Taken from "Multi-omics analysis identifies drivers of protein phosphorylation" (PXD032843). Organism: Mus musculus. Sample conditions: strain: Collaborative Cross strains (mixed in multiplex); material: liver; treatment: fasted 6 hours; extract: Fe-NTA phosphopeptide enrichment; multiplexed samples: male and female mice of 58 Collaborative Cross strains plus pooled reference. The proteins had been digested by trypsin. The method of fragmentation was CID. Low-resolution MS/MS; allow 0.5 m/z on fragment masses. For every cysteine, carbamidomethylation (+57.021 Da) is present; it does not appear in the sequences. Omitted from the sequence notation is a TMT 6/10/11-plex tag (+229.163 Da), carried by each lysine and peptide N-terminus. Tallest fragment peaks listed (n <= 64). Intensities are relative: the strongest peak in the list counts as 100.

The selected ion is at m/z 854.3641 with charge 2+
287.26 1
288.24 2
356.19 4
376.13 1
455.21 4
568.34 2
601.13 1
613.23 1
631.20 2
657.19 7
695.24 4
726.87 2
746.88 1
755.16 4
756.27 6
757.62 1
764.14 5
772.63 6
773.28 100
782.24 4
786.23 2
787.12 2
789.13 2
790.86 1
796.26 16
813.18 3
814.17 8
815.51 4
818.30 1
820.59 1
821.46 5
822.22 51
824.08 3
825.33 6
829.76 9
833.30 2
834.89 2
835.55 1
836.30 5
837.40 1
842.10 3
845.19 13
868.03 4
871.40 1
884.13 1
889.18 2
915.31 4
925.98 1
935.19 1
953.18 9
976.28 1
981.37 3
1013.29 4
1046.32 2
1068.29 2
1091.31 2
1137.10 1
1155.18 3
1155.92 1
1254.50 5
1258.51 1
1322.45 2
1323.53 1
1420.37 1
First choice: GS[Phospho]VSDEEMM[Oxidation]ELR
Probability: 75%
Not ruled out: GS[Phospho]VSDEEM[Oxidation]MELR, probability 25%
Species: Mus musculus
Annotation for the first candidate: 288.24 y2 | 356.19 b2-H3PO4 | 455.21 b3-H3PO4 | 657.19 b5-H3PO4 | 695.24 y5 | 755.16 b5 | 786.23 b6-H3PO4 | 824.08 y6 | 845.19 precursor-H2O 2+ | 915.31 b7-H3PO4 | 953.18 y7 | 1013.29 b7 | 1046.32 b8-H3PO4 | 1155.18 y9 | 1254.50 y10 | 1322.45 b10-H3PO4